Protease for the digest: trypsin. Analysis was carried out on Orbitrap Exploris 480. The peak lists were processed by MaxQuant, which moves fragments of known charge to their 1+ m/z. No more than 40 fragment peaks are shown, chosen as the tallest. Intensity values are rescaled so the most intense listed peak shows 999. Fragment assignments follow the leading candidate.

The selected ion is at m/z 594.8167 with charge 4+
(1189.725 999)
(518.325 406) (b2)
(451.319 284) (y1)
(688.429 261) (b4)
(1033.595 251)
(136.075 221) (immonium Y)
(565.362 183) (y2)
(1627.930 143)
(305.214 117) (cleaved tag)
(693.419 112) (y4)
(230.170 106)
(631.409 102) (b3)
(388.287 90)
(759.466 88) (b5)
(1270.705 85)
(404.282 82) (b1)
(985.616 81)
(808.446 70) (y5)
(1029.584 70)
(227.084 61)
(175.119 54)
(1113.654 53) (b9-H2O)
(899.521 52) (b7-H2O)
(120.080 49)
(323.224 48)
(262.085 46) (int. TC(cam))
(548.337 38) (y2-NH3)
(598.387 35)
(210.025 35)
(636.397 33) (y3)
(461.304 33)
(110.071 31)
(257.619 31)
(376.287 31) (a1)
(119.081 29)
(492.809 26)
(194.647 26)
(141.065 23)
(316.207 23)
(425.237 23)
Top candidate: (tmtpro)-VNIGAGTITC(cam)NYDGANK(tmtpro) 99%
Mods: a TMTpro tag on the N-terminus, carbamidomethylation on C10 and a TMTpro tag on K17
Formula: C89[13C]14H168N24[15N]4O33S
Theoretical neutral mass: 2375.2400 Da
Explained intensity: 48%
Bond coverage: 10 of 16
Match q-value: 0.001
Measured neutral mass: 2375.238 Da
Order not shown by the fragments: G6-Y12